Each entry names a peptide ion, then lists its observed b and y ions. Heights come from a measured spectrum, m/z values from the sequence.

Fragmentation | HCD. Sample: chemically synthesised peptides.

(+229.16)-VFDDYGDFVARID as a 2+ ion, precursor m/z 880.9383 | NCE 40
	329.239 <68> [b1]
	403.230 <9> [y3]
	476.307 <18> [b2]
	573.336 <9> [y5]
	591.334 <35> [b3]
	706.361 <87> [b4]
	720.404 <90> [y6]
	757.878 <14> [b11++]
	869.424 <8> [b5]
	926.446 <8> [b6]
	1041.473 <100> [b7]
	1055.516 <55> [y9]
	1170.543 <26> [y10]
	1188.541 <22> [b8]
	1432.638 <16> [y12]

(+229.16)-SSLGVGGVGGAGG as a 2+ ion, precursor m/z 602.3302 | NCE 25
	133.061 <16> [y2]
	204.098 <25> [y3]
	261.119 <15> [y4]
	318.141 <51> [y5]
	417.209 <7> [y6]
	474.231 <5> [y7]
	517.318 <15> [b3]
	531.252 <18> [y8]
	574.340 <22> [b4]
	673.408 <59> [b5]
	687.342 <5> [y10]
	730.430 <29> [b6]
	787.451 <100> [b7]
	886.520 <79> [b8]
	943.541 <30> [b9]
	1000.562 <30> [b10]
	1071.600 <5> [b11]

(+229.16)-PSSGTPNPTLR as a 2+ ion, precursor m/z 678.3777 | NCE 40
	175.119 <100> [y1]
	288.203 <11> [y2]
	414.255 <11> [b2]
	486.303 <21> [y4]
	501.287 <11> [b3]
	558.308 <24> [b4]
	600.346 <3> [y5]
	659.356 <58> [b5]
	697.399 <15> [y6]
	855.468 <7> [y8]
	870.452 <28> [b7]
	942.500 <4> [y9]

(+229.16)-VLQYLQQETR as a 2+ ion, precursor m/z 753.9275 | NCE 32
	175.119 <27> [y1]
	276.167 <71> [y2]
	329.239 <84> [b1]
	405.209 <9> [y3]
	442.323 <41> [b2]
	533.268 <10> [y4]
	570.381 <47> [b3]
	661.326 <14> [y5]
	733.445 <53> [b4]
	774.410 <21> [y6]
	846.529 <43> [b5]
	937.474 <34> [y7]
	974.587 <33> [b6]
	1065.532 <45> [y8]
	1102.646 <16> [b7]
	1178.616 <100> [y9]
	1231.688 <32> [b8]
	1332.736 <12> [b9]

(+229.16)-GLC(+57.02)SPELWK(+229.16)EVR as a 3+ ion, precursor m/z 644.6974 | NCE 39
	175.119 <76> [y1]
	274.187 <100> [y2]
	287.192 <27> [b1]
	380.748 <2> [y4++]
	400.276 <30> [b2]
	403.230 <9> [y3]
	473.787 <6> [y5++]
	530.329 <29> [y6++]
	560.306 <32> [b3]
	594.851 <2> [y7++]
	643.377 <18> [y8++]
	647.338 <48> [b4]
	686.893 <9> [y9++]
	760.488 <5> [y4]
	765.431 <17> [b9++]
	766.908 <14> [y10++]
	823.450 <4> [y11++]
	829.952 <32> [b10++]
	873.434 <37> [b6]
	879.487 <15> [b11++]
	946.567 <12> [y5]
	986.518 <13> [b7]
	1059.651 <6> [y6]
	1172.597 <4> [b8]
	1285.747 <10> [y8]
	1372.779 <4> [y9]
	1532.809 <1> [y10]

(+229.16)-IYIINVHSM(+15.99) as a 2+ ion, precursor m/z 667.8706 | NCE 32
	166.053 <3> [y1]
	253.085 <13> [y2]
	343.254 <9> [b1]
	390.144 <19> [y3]
	489.213 <3> [y4]
	506.318 <11> [b2]
	541.832 <28> [b7++]
	585.348 <25> [b8++]
	603.255 <3> [y5]
	619.402 <32> [b3]
	716.340 <2> [y6]
	732.486 <30> [b4]
	829.424 <1> [y7]
	846.529 <100> [b5]
	945.597 <94> [b6]
	992.487 <4> [y8]
	1082.656 <4> [b7]

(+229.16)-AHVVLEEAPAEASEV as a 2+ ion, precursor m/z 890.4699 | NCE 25
	247.129 <3> [y2]
	301.207 <2> [b1]
	334.161 <6> [y3]
	405.198 <4> [y4]
	438.266 <3> [b2]
	504.290 <19> [b7++]
	534.241 <6> [y5]
	537.335 <9> [b3]
	539.808 <51> [b8++]
	588.335 <12> [b9++]
	623.853 <24> [b10++]
	636.403 <18> [b4]
	688.375 <71> [b11++]
	702.330 <50> [y7]
	723.893 <63> [b12++]
	749.487 <14> [b5]
	767.409 <22> [b13++]
	773.368 <11> [y8]
	831.930 <31> [b14++]
	878.530 <16> [b6]
	1007.572 <28> [b7]
	1078.609 <100> [b8]
	1246.699 <11> [b10]
	1375.742 <7> [b11]
	1446.779 <4> [b12]

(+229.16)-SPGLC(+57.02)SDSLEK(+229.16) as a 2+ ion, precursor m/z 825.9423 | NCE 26
	317.202 <81> [b1]
	376.276 <39> [y1]
	471.276 <6> [b3]
	505.318 <14> [y2]
	584.361 <11> [b4]
	618.402 <6> [y3]
	667.845 <100> [y10++]
	705.434 <52> [y4]
	744.391 <6> [b5]
	820.461 <5> [y5]
	907.493 <10> [y6]
	946.450 <44> [b7]
	1033.482 <4> [b8]
	1067.524 <12> [y7]
	1146.566 <7> [b9]
	1180.608 <4> [y8]
	1275.609 <22> [b10]
	1334.682 <84> [y10]

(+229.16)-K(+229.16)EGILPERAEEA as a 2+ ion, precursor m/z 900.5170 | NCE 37
	548.860 <7> [b6++]
	575.278 <69> [y5]
	587.428 <75> [b1]
	613.381 <30> [b7++]
	691.432 <40> [b8++]
	704.321 <6> [y6]
	716.471 <49> [b2]
	773.492 <42> [b3]
	791.472 <58> [b10++]
	801.374 <70> [y7]
	855.993 <49> [b11++]
	886.576 <97> [b4]
	914.458 <28> [y8]
	999.660 <100> [b5]
	1084.563 <81> [y10]
	1213.606 <35> [y11]
	1225.756 <18> [b7]

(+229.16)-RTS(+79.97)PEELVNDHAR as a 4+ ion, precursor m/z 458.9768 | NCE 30
	175.119 <13> [y1]
	192.111 <20> [y3++]
	193.639 <2> [b1++]
	244.163 <4> [b2++]
	246.156 <24> [y2]
	249.625 <10> [y4++]
	306.646 <13> [y5++]
	327.662 <25> [b3++]
	356.180 <3> [y6++]
	383.215 <41> [y3]
	386.271 <2> [b1]
	393.863 <3> [y10+++]
	412.722 <4> [y7++]
	440.710 <20> [b5++]
	477.244 <3> [y8++]
	498.242 <21> [y4]
	505.231 <100> [b6++]
	541.765 <2> [y9++]
	561.773 <69> [b7++]
	590.291 <19> [y10++]
	611.308 <13> [b8++]
	612.285 <52> [y5]
	654.317 <1> [b3]
	668.329 <4> [b9++]
	711.353 <7> [y6]
	725.842 <4> [b10++]
	824.437 <4> [y7]
	953.480 <4> [y8]
	1082.522 <2> [y9]